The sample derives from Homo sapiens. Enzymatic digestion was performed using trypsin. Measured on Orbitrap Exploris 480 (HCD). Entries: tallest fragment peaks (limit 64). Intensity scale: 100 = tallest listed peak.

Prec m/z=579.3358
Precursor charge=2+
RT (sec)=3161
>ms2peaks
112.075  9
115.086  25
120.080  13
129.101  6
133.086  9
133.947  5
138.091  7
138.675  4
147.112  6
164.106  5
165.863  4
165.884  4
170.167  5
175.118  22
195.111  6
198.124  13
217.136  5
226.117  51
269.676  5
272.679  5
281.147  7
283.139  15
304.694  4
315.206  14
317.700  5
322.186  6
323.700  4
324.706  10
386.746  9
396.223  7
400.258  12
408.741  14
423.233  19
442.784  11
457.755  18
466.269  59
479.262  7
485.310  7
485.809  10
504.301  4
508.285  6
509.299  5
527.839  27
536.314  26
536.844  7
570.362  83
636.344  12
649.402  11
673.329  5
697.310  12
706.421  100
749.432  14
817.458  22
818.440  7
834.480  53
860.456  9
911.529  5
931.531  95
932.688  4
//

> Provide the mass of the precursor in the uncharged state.
Neutral mass: 1156.657 Da; formula: (m/z − 1.00728) × 2.

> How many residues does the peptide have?
The peptide has 10 residues.

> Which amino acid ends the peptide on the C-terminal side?
That is arginine (R).

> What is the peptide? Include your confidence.
1. [Acetyl]-ALPQGLLTFR [high, 99%]

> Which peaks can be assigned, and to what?
175.118 y1 +R
322.186 y2 +F
423.233 y3 +T
536.314 y4 +L
649.402 y5 +L
706.421 y6 +G
834.480 y7 +Q
931.531 y8 +P
466.269 y8++
817.458 y7-NH3
408.741 y7-H2O++
457.755 y8-NH3++
198.124 int(PQ-CO)
226.117 int(PQ)
283.139 int(PQG)
396.223 int(LPQG)
120.080 immonium F